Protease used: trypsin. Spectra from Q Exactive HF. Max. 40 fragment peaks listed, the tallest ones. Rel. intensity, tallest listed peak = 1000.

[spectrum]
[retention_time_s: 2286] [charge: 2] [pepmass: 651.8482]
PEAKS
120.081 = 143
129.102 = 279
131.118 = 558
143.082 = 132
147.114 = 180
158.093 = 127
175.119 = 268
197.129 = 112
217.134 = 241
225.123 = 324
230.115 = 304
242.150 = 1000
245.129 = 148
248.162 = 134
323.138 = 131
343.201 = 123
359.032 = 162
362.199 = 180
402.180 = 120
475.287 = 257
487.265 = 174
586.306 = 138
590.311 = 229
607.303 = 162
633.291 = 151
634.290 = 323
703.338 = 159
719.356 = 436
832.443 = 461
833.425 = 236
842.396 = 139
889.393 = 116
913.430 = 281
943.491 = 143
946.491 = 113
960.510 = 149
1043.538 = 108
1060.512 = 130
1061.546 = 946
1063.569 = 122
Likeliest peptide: IQTQIEDLNTK 0.99
Formula: C55H95N15O21
Monoisotopic mass: 1301.6827 Da
Backbone bonds with an ion: 9 of 10
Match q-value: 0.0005
Measured neutral mass: 1301.682 Da
Stretches of unproven order: I1-Q2
Ions assigned: b(2) = 242.15 | y(9) = 1061.55 | y(7) = 832.44 | y(6) = 719.36 | b(2)-NH3 = 225.12 | internal QT = 230.12 | y(1)-H2O = 129.10 | y(4) = 475.29 | y(5) = 590.31 | y(3) = 362.20 | y(1) = 147.11 | y(8) = 960.51 | y(8)-NH3 = 943.49 | y(10)-H2O(2+) = 586.31 | y(2) = 248.16 | b(3) = 343.20 | y(9)-H2O = 1043.54